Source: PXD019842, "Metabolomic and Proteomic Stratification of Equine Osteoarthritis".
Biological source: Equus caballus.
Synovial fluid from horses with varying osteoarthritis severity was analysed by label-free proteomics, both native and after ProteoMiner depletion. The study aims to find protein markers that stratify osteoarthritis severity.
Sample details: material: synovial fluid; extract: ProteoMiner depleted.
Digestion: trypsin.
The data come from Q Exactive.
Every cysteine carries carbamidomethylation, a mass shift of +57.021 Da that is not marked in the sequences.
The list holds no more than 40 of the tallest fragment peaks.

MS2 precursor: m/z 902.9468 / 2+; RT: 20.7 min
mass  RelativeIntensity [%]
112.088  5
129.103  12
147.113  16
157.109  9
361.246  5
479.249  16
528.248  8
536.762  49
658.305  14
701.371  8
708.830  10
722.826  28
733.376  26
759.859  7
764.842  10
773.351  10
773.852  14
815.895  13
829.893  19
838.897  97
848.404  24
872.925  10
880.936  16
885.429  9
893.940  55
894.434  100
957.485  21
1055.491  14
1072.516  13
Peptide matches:
#1 RGQTSGRVDDNEETIK 0.90
Modified residues: none; Elemental formula: C71H121N25O30; Precursor error: +4.4 ppm; Share of listed intensity explained: 74%; Measured neutral mass: 1803.879 Da
Peak identities:
mz,ion
112.088,imm. R-NH3
129.103,y1-H2O
147.113,y1
361.246,y3
479.249,b9(2+)
528.248,b10-NH3(2+)
536.762,b10(2+)
658.305,b12(2+)
722.826,b13(2+)
733.376,y6
764.842,b14-NH3(2+)
773.351,b14(2+)
773.852,b14(2+) isotope
815.895,y15-H2O(2+)
829.893,b15(2+)
848.404,y7
893.940,parent-H2O(2+)
894.434,parent-NH3(2+)
957.485,b9
1055.491,b10-NH3
1072.516,b10